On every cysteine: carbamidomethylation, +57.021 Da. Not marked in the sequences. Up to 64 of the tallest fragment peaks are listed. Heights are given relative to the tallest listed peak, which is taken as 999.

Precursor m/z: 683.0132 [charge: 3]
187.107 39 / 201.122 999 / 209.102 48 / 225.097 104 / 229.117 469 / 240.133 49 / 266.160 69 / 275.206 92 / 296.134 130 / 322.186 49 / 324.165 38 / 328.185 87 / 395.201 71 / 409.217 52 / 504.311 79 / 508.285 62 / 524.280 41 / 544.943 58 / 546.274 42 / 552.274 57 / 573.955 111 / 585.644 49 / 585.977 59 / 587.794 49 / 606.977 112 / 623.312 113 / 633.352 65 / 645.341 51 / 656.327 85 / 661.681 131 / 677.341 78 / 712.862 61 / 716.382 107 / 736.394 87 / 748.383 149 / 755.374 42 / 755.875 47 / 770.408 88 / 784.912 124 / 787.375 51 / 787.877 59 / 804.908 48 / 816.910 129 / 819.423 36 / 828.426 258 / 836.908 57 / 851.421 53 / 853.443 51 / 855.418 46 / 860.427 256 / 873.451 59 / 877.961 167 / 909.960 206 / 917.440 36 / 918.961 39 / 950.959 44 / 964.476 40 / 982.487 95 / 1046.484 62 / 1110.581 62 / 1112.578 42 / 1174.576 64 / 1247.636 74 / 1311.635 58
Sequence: DIVSHAIHKEM[+15.9949]HETQKK
Estimated probability: 0.99
Mods: oxidation on M11; Elemental formula: C87H143N27O28S; Calculated monoisotopic mass: 2046.0317 Da; Species: Flavobacterium johnsoniae
Explained peaks:
187.107: int(VS)
201.122: a2
209.102: int(HA)
225.097: int(SH)
229.117: b2
266.160: int(HK)
275.206: y2
296.134: int(SHA)
322.186: int(HAI)
324.165: int(VSH)
328.185: b3
395.201: int(HKE)
409.217: int(SHAI)
504.311: y4
508.285: int(IHKE)
524.280: a5
552.274: b5
573.955: y14+++
587.794: y9++
606.977: y15+++
623.312: b6
633.352: y5
656.327: y10++
661.681: p-CH4SO+++
677.341: p-NH3+++
712.862: y11++
716.382: y12-CH4SO++
736.394: b7
748.383: y12++
770.408: y6
784.912: y13-CH4SO++
816.910: y13++
828.426: y14-CH4SO++
851.421: y14-H2O++
853.443: y7-CH4SO
860.427: y14++
873.451: b8
877.961: y15-CH4SO++
909.960: y15++
917.440: y7
950.959: b16++
982.487: y8-CH4SO
1046.484: y8
1110.581: y9-CH4SO
1112.578: b10-H2O
1174.576: y9
1247.636: y10-CH4SO
1311.635: y10

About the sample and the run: Biological source: Flavobacterium johnsoniae UW101. Peptides were produced with trypsin as the protease. Mass spectrometer: Orbitrap Fusion Lumos.